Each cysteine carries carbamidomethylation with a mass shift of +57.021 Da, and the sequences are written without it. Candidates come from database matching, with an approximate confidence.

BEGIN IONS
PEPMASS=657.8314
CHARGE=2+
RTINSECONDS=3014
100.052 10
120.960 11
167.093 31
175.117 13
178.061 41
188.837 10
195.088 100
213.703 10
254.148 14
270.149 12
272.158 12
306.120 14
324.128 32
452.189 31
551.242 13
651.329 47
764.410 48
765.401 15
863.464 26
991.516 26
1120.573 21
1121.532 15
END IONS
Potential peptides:
  GHEQVIGGGTFGR: 99%
PTMs: none; Molecular formula: C56H87N19O18; Monoisotopic mass: 1313.6476 Da; Explained intensity: 71%; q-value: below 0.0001; Source protein: Dipeptidase PepV (pepV, A0A0H2ZMN4); Residues: 407-419; Taxon: Streptococcus pneumoniae; Order not fixed by the main ion series: G1-H2, G7-G12
Assignments: a2 at 167.093, y1 at 175.117, b2 at 195.088, b3-H2O at 306.120, b3 at 324.128, b4 at 452.189, y7 at 651.329, y8 at 764.410, y9 at 863.464, y10 at 991.516, y11 at 1120.573

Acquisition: Organisms in this study: Streptococcus pneumoniae TIGR4 and Streptococcus pneumoniae D39. Digestion: trypsin. MS instrument: Q Exactive HF.